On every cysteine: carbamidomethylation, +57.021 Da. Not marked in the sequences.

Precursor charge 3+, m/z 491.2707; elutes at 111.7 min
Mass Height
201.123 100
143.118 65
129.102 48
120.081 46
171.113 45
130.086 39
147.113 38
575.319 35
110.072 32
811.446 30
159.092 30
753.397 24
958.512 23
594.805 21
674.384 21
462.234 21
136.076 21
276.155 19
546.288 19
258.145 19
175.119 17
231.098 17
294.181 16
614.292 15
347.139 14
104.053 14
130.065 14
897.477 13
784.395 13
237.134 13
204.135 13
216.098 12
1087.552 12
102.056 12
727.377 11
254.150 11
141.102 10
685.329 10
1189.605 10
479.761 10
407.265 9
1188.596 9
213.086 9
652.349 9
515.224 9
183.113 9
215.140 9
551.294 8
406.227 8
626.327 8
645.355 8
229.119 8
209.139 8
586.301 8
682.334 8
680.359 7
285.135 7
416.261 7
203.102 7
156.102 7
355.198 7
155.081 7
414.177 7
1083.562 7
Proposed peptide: LGLTEFHVLWEK
How sure: firm
Formula: C71H106N16O18
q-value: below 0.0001
Species: Dicentrarchus labrax
Residues whose order the peaks leave open: L1-G2
Fragment ions: 147.113 [y1] | 276.155 [y2] | 462.234 [y3] | 575.319 [y4] | 674.384 [y5] | 811.446 [y6] | 406.227 [y6 2+] | 958.512 [y7] | 479.761 [y7 2+] | 1087.552 [y8] | 1188.596 [y9] | 594.805 [y9 2+] | 171.113 [b2] | 897.477 [b8] | 129.102 [y1-H2O] | 130.086 [y1-NH3] | 258.145 [y2-H2O] | 143.118 [a2] | 203.102 [int TE-CO] | 209.139 [int HV-CO] | 213.086 [int TE-H2O] | 215.140 [int LT] | 231.098 [int TE] | 237.134 [int HV] | 285.135 [int FH] | 414.177 [int EFH] | 515.224 [int TEFH] | 102.056 [imm(E)] | 110.072 [imm(H)] | 120.081 [imm(F)] | 159.092 [imm(W)] | 1189.605 [y9 iso1]

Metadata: Derived from Dicentrarchus labrax. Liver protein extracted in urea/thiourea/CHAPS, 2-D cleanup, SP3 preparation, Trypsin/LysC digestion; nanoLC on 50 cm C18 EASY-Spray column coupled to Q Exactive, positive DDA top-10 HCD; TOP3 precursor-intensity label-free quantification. Sample conditions: material: liver; time: 85 days of feeding. The proteins had been digested by trypsin. MS instrument: Q Exactive.